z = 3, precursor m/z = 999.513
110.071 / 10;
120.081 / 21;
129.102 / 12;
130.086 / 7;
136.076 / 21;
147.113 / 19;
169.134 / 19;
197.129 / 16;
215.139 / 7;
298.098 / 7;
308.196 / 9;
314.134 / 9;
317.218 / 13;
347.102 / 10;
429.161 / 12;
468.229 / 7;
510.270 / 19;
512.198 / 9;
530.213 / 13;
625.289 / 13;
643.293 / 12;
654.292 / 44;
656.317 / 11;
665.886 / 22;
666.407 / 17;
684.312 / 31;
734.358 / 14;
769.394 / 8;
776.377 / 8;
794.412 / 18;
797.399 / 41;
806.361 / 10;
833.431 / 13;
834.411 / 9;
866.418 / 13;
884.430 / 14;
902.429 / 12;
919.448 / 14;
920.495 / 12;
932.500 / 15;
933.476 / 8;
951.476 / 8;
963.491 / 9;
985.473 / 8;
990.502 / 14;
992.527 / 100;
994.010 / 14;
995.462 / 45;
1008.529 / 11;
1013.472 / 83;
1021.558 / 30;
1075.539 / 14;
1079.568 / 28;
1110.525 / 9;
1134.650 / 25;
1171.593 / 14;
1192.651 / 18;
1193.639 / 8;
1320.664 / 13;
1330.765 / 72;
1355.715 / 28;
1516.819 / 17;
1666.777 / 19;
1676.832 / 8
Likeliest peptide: HC(cam)ATTLISEPPLC(cam)GEPVITEDIFVAVK, 0.99
Modified residues: carbamidomethylation on C2 and carbamidomethylation on C13 | Bonds covered: 13 of 26 | Observed mass: 2995.517 Da
Peak annotations:
| m/z | ion |
|---|---|
| 110.071 | imm(H) |
| 120.081 | imm(F) |
| 129.102 | y1-H2O |
| 130.086 | y1-NH3 |
| 147.113 | y1 |
| 169.134 | internal-PV-CO |
| 197.129 | internal-PV |
| 215.139 | internal-TL |
| 298.098 | b2 |
| 308.196 | internal-PPL |
| 314.134 | internal-SEP |
| 317.218 | y3 |
| 347.102 | internal-C(cam)GE |
| 468.229 | internal-PPLC(cam) |
| 654.292 | internal-PPLC(cam)GE |
| 656.317 | a6 |
| 665.886 | y12++ |
| 684.312 | b6 |
| 797.399 | b7 |
| 866.418 | b8-H2O |
| 884.430 | b8 |
| 985.473 | a9 |
| 992.527 | y18++ |
| 995.462 | b9-H2O |
| 1013.472 | b9 |
| 1021.558 | y9 |
| 1110.525 | b10 |
| 1134.650 | y10 |
| 1320.664 | b12 |
| 1330.765 | y12 |
| 1516.819 | y14 |

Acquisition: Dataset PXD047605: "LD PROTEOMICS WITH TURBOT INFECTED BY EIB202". Sample organism: Scophthalmus maximus. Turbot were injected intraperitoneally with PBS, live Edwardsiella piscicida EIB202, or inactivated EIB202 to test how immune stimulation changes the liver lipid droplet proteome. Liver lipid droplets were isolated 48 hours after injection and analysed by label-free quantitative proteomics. Sample conditions: material: liver lipid droplets; time: 48 hours post-injection; treatment: PBS injection (control). Enzyme: trypsin. The spectra come from Q Exactive HF, and fragmentation was by HCD.